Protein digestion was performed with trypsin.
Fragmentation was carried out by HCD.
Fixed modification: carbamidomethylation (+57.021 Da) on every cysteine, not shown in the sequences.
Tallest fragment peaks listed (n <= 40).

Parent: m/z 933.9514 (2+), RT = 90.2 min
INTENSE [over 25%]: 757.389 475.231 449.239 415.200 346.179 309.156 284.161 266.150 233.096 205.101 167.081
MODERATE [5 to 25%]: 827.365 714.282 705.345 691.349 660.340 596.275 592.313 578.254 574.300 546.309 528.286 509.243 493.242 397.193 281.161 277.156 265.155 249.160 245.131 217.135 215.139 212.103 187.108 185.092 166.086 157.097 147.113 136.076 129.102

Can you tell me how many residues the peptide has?
17 residues long.

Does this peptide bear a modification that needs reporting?
No reportable modification.

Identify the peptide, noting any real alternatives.
1. TMLYSITADNPPNPSVF	confident

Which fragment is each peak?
[(166.086, "y1"), (265.155, "y2"), (449.239, "y4"), (660.340, "y6"), (757.389, "y7"), (233.096, "b2"), (346.179, "b3"), (509.243, "b4"), (596.275, "b5"), (691.349, "b6-H2O"), (205.101, "a2"), (157.097, "int(PS-CO)"), (167.081, "int(PS-H2O)"), (185.092, "int(PS)"), (187.108, "int(SV)"), (212.103, "int(NP)"), (215.139, "int(IT)"), (217.135, "int(ML-CO)"), (245.131, "int(ML)"), (249.160, "int(LY-CO)"), (266.150, "int(PSV-H2O)"), (277.156, "int(LY)"), (284.161, "int(PSV)"), (309.156, "int(NPP)"), (493.242, "int(PPNPS)"), (592.313, "int(PPNPSV)"), (136.076, "imm. Y")]

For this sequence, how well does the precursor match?
From the calculated m/z, 933.9508, an error of +0.7 ppm follows.

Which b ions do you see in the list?
b2, b3, b4 and b5.